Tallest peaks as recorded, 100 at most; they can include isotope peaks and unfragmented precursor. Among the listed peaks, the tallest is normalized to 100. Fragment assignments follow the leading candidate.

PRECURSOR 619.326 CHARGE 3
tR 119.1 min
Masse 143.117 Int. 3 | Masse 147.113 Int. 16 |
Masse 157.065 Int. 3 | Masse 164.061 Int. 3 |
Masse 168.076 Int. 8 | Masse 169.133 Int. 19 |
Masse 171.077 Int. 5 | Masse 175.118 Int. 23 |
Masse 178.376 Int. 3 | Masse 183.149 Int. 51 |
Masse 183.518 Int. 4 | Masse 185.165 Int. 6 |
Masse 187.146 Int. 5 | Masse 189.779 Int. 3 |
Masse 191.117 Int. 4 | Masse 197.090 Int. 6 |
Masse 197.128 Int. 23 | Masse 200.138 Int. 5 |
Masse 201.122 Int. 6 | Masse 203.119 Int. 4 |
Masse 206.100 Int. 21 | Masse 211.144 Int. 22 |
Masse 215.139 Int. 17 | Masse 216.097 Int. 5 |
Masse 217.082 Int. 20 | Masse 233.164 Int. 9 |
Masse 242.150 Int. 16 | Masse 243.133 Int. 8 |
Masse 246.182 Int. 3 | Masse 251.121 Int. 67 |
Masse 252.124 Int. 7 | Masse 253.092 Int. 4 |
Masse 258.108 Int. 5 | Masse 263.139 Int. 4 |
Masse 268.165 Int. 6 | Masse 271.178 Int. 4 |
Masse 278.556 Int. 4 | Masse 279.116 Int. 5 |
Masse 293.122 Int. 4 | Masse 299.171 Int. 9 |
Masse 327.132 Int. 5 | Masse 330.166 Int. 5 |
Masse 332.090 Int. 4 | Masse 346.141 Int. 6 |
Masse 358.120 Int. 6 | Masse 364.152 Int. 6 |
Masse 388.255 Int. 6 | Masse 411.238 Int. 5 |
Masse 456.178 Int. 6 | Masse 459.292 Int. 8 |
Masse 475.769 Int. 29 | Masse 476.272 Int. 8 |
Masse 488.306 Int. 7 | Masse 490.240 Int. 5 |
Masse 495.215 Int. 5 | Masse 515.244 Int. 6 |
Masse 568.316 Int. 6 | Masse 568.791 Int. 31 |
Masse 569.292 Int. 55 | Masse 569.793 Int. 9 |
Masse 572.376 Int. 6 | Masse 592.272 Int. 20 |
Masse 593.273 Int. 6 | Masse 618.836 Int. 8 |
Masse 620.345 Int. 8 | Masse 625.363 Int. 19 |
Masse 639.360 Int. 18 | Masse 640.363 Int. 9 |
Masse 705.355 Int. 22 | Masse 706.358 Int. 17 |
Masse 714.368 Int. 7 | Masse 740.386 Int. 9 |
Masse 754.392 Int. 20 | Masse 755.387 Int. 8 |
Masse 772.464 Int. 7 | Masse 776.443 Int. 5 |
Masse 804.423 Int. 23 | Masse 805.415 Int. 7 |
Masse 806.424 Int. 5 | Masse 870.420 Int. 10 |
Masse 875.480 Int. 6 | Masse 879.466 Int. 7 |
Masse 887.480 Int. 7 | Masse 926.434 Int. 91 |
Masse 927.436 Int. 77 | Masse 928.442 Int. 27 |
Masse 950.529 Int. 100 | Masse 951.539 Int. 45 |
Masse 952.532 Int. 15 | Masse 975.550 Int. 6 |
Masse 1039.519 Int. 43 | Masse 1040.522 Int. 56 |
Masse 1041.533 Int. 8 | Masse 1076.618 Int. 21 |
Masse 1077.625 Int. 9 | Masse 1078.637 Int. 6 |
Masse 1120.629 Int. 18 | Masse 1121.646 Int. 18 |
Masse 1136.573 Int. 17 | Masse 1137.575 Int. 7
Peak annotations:
ion	m/z
y1	147.11
y2	246.18
y4	488.31
y5	625.36
y6	740.39
y8	950.53
y8 2+	475.77
y10	1120.63
b2	279.12
a2	251.12
GLP internal	268.17
LQG internal	299.17
SEL internal	330.17
FSE-H2O internal	346.14
FSE internal	364.15
PIDHE internal	592.27
PIDHEL internal	705.36
a2 isotope	252.12
y8 2+ isotope	476.27
PIDHE internal isotope	593.27
PIDHEL internal isotope	706.36
y8 isotope	951.54
Call: MFSELQGLPIDHELVK [99%]
Calculated mass: 1854.9550 Da; Share of listed intensity explained: 29%; Cleavages seen: 8 of 15; Source protein: Chromosomal replication initiator protein DnaA (dnaA, Q6MRS1); Measured neutral mass: 1854.956 Da; Residues whose order the peaks leave open: M1-F2, S3-Q6, G7-L8, P9-I10, E13-L14
Likely interfering peptide: ESQESFYTDAELALQK (3+, m/z 620.30): b2 217.08, y3 388.26, y4 459.29, y5 572.38, y8 887.48

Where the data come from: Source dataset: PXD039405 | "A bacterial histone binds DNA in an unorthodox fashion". Experimental condition: organism: Bdellovibrio bacteriovorus; material: cells; extract: whole cell extract; method: Q Exactive, HCD, 120 min gradient. Digestion protease: trypsin. Fragmentation technique: HCD.